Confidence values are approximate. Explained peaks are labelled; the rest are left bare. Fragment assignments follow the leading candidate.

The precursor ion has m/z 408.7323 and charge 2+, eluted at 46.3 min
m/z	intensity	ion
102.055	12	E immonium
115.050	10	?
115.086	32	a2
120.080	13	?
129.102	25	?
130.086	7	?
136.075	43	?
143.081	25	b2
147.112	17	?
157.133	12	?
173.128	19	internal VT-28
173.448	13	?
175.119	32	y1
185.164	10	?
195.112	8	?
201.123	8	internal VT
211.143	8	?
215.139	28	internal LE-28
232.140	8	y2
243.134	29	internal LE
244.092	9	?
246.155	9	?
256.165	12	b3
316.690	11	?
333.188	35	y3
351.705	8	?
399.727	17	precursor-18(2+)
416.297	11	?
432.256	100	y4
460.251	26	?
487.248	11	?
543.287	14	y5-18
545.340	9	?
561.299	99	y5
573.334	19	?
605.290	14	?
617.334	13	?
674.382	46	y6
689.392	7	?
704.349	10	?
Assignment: AALEVTGR
Confidence: 99%
Other contenders: none in contention
Mass error: -0.1 ppm | Intensity explained: 62% | From protein: Peptidase dimerization domain protein (CLOSTASPAR_00157, C0CT59) | Location: 349-356 | Protein's organism: [Clostridium] asparagiforme | Precursor neutral mass: 815.450 Da | Order taken from the database: none

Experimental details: Conditions of this sample: material: cell lysate; treatment: vehicle (DMSO); time: 4 h. Protease used: trypsin. Mass spectrometer used: Orbitrap Fusion.